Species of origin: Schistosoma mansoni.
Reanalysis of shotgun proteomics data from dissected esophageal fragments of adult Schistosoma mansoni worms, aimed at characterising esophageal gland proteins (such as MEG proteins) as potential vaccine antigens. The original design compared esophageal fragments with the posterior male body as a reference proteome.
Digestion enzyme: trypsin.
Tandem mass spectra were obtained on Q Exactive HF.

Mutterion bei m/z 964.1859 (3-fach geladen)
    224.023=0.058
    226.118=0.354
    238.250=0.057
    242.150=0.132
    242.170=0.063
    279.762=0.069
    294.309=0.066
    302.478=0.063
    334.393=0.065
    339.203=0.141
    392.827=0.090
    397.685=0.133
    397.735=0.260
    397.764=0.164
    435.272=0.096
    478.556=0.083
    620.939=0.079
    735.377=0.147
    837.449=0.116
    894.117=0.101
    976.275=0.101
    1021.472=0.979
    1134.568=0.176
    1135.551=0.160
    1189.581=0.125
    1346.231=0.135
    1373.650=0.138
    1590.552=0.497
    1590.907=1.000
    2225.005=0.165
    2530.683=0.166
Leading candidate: ALVQANPELLPQLIQQIGNDNADLFR
Estimated confidence: 0.60
Runners-up: another sequence or form (confidence 0.40)
Neutral mass: 2889.536 Da
Marked peaks: LPQ internal at 339.203, y3 at 435.272, y6 at 735.377, y9 at 1021.472, y10 at 1134.568, y12-NH3 at 1373.650